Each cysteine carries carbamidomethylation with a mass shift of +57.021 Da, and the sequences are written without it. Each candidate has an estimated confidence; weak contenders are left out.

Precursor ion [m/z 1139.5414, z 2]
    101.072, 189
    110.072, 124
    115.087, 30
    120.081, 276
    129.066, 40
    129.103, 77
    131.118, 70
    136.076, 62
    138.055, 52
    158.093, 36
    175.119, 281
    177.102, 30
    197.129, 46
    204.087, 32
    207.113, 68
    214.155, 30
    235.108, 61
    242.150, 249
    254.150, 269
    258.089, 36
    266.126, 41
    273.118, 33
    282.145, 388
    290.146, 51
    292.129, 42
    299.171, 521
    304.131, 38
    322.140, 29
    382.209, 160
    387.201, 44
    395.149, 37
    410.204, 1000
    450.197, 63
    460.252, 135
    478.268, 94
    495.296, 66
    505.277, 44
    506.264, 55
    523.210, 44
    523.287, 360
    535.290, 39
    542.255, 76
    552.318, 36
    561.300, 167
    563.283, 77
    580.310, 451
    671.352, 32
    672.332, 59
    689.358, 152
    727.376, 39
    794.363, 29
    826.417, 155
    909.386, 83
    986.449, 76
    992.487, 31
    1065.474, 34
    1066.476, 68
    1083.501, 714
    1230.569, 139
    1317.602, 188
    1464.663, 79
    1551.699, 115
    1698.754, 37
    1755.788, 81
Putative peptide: (pyro)-QGLQLGFSFSFPCHQTGLDR, high, 99%
Modifications: cyclisation to pyroglutamate on the N-terminus
Mass error: +2.0 ppm
Share of listed intensity explained: 88%
Organism: Homo sapiens
Measured neutral mass: 2277.068 Da
Order not fixed by the main ion series: Q1-L3, G17-L18
Ion assignments:
- Imm-Q, 101.07
- Imm-H, 110.07
- Imm-F, 120.08
- y1-NH3+, 158.09
- y1+, 175.12
- int(FS-CO), 207.11
- int(LQ-CO), 214.16
- int(FS), 235.11
- int(LQ), 242.15
- a3+, 254.15
- int(PC), 258.09
- int(HQ), 266.13
- y2-NH3+, 273.12
- b3+, 282.15
- y2+, 290.15
- int(GFS), 292.13
- int(GLQ), 299.17
- int(SFS-H2O), 304.13
- int(SFS), 322.14
- a4+, 382.21
- int(PCH), 395.15
- b4+, 410.20
- y4+, 460.25
- a5+, 495.30
- b5-H2O+, 505.28
- b5-NH3+, 506.26
- int(PCHQ), 523.21
- b5+, 523.29
- a6+, 552.32
- y5+, 561.30
- b6-NH3+, 563.28
- b6+, 580.31
- y6-H2O+, 671.35
- y6-NH3+, 672.33
- y6+, 689.36
- b7+, 727.38
- y7+, 826.42
- y8+, 986.45
- y9-NH3+, 1066.48
- y9+, 1083.50
- y10+, 1230.57
- y11+, 1317.60
- y12+, 1464.66
- y13+, 1551.70
- y15+, 1755.79

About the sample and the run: In terms of species, the sample is from Homo sapiens. Conditions of this sample: material: peripheral blood mononuclear cells; treatment: untreated control; extract: cytoplasmic proteins; method: LC-MS/MS, Q Exactive. Digestion protease: trypsin. Which fragmentation method? HCD.